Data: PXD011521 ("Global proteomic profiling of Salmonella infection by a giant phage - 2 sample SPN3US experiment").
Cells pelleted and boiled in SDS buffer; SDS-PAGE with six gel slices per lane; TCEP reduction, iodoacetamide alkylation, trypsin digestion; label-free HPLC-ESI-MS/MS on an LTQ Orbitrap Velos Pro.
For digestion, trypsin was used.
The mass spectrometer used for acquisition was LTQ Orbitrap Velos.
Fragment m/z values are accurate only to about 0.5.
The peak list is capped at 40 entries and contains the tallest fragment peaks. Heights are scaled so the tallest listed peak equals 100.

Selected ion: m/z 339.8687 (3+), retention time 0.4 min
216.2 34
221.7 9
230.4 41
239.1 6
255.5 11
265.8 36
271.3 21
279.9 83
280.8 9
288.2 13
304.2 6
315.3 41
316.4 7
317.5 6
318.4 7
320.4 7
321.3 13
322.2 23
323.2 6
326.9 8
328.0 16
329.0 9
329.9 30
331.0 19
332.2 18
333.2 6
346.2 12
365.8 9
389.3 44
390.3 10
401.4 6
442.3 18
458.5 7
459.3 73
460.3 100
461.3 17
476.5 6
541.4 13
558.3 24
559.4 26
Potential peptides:
1. HHALVATIR [0.99]
Mods: none; Formula: C45H76N16O11; Theoretical neutral mass: 1016.5879 Da; Backbone bonds with an ion: 5 of 8; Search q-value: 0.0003; Observed mass: 1016.584 Da; Order not shown by the fragments: H1-A3, I8-R9
Labelled peaks: b4++ (230.4), b5++ (279.9), y2 (288.2), b6++ (315.3), b3 (346.2), b7++ (365.8), y3 (389.3), y3 isotope (390.3), b4 (459.3), y4 (460.3), y4 isotope (461.3), b5 (558.3), y5 (559.4)